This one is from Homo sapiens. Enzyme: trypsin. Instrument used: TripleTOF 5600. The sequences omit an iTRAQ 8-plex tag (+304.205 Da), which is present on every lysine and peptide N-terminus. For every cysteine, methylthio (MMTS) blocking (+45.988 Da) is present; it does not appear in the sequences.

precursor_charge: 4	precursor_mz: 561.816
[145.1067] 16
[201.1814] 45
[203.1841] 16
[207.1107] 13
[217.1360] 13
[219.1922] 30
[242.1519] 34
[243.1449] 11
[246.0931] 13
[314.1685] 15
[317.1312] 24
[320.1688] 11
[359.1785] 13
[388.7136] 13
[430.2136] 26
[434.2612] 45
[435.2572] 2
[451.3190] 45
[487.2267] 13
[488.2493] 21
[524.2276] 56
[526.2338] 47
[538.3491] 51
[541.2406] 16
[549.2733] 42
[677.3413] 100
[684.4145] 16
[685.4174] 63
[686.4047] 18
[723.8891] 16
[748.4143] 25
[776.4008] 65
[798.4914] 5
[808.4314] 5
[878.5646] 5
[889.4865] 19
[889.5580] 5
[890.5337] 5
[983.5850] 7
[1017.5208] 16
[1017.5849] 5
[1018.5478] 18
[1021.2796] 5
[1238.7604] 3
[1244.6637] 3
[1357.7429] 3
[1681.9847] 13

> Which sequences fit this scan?
EDQVIQLMNAIFSK
ID confidence: 0.99

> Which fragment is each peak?
451.3190	y1
538.3491	y2
685.4174	y3
798.4914	y4
983.5850	y6
434.2612	b1
549.2733	b2
677.3413	b3
776.4008	b4
889.4865	b5
1244.6637	b8-NH3
748.4143	a4
242.1519	internal-IQ
430.2136	internal-LMNA